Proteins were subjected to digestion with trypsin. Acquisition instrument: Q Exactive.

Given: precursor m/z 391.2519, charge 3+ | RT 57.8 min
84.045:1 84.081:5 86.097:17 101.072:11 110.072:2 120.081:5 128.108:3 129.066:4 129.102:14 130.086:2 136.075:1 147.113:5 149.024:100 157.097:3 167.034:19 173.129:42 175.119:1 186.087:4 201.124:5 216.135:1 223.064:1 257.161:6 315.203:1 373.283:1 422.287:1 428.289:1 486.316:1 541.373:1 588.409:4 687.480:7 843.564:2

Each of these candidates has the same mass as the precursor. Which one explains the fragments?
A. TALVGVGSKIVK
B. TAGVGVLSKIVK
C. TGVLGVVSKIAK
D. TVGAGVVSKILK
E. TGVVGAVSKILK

D, namely TVGAGVVSKILK.

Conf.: 99%
Peaks accounted for:
y1+ +K: 147.11
y3+ +IL: 373.28
y5+ +SK: 588.41
y6+ +V: 687.48
y8+ +GV: 843.56
y8++: 422.29
y10++ +GA: 486.32
b2+ +TV: 201.12
y1-H2O+: 129.10
y1-NH3+: 130.09
a2+: 173.13
int. GAG: 186.09
int. VSK: 315.20
int. VSKI: 428.29
immonium K-NH3: 84.08
immonium L/I: 86.10